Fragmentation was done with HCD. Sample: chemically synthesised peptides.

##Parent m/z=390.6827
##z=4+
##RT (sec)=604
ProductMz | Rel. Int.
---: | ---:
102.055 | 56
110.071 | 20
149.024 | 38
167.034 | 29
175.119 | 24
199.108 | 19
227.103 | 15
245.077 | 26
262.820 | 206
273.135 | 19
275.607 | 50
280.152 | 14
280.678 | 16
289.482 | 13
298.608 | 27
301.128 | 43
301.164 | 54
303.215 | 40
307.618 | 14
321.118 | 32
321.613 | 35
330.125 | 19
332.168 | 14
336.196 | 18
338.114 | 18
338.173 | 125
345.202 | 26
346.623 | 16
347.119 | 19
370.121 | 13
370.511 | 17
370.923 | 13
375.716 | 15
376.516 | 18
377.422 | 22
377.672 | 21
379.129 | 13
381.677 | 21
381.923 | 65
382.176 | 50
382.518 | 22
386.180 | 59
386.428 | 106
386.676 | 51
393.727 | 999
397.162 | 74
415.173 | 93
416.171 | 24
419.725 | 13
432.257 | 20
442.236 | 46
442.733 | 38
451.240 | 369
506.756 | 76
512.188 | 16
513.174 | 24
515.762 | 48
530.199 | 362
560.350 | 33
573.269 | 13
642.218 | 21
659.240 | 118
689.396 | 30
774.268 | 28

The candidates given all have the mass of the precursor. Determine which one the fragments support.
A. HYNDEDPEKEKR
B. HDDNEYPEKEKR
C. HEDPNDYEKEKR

Option A, HYNDEDPEKEKR.

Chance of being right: 99%
Peak assignments: E immonium 102.055 | H immonium 110.071 | y1 175.119 | internal PE-CO 199.108 | internal PE 227.103 | internal DE 245.077 | y6^3 262.820 | a2 273.135 | y4^2 280.678 | b2 301.128 | y7^3 301.164 | y2 303.215 | b5-H2O^2 321.118 | b5-NH3^2 321.613 | b5^2 330.125 | y5-H2O^2 336.196 | y5^2 345.202 | b6-NH3^2 379.129 | y9^3 382.518 | precursor-H2O^4 386.180 | precursor-NH3^4 386.428 | precursor-NH3^4+i 386.676 | y6^2 393.727 | b3-H2O 397.162 | b3 415.173 | y3 432.257 | y7-H2O^2 442.236 | y7-NH3^2 442.733 | y7^2 451.240 | y8-H2O^2 506.756 | b4-H2O 512.188 | b4-NH3 513.174 | y8^2 515.762 | b4 530.199 | y4 560.350 | y9^2 573.269 | b5-NH3 642.218 | b5 659.240 | y5 689.396 | b6 774.268